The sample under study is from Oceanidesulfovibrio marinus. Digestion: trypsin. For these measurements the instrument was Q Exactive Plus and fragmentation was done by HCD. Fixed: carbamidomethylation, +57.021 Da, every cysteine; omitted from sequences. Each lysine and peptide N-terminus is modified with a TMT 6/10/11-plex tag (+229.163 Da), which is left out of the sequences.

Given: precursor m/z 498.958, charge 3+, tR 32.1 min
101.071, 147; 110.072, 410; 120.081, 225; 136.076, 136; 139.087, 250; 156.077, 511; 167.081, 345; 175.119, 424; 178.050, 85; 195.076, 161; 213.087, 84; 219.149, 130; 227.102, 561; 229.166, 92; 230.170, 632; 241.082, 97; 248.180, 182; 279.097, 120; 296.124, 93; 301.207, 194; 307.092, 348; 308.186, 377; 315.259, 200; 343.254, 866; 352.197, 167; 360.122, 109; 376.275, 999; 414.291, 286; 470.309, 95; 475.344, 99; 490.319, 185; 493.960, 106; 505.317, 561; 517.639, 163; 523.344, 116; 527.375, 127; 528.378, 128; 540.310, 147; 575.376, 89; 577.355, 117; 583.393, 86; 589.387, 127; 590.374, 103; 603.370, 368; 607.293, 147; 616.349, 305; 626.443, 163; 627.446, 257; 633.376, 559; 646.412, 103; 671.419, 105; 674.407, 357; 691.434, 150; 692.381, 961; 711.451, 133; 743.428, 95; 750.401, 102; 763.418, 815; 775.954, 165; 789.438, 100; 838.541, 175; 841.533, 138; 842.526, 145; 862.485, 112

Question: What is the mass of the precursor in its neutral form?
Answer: Subtract 1.00728 from the m/z and multiply the result by 3: 1493.852 Da.

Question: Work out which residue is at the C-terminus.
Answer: K, lysine.

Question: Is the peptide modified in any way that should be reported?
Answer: No, none to report.

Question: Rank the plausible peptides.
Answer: ALYDAVQEK
P(correct): 99%
Other possibilities: none found

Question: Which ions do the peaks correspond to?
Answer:
- Imm-Q, 101.071
- Imm-Y, 136.076
- cleaved tag, 230.170
- b(1)+, 301.207
- y(3)-H2O++, 308.186
- y(1)+, 376.275
- b(2)+, 414.291
- y(2)+, 505.317
- b(3)+, 577.355
- y(3)-NH3+, 616.349
- y(3)+, 633.376
- b(4)+, 692.381
- b(5)+, 763.418
- b(6)+, 862.485